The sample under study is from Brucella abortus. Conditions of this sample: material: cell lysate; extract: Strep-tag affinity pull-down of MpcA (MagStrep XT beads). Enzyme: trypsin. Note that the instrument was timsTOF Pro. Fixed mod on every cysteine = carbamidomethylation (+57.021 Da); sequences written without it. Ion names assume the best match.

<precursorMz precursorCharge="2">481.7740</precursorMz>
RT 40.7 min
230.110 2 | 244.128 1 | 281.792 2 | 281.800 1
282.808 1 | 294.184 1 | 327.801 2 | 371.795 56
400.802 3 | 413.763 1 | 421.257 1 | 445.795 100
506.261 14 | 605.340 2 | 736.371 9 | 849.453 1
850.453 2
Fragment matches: 294.184 is y2 +FK, 506.261 is y4 +PD, 605.340 is y5 +V, 736.371 is y6 +M, 849.453 is y7 +L
Possible identities:
1. LLMVPDFK 0.90
PTMs: none
Mass error: +2.9 ppm
Matched intensity: 14%
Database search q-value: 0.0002
Species: Brucella abortus
Precursor neutral mass: 961.533 Da
Stretches of unproven order: P5-D6, F7-K8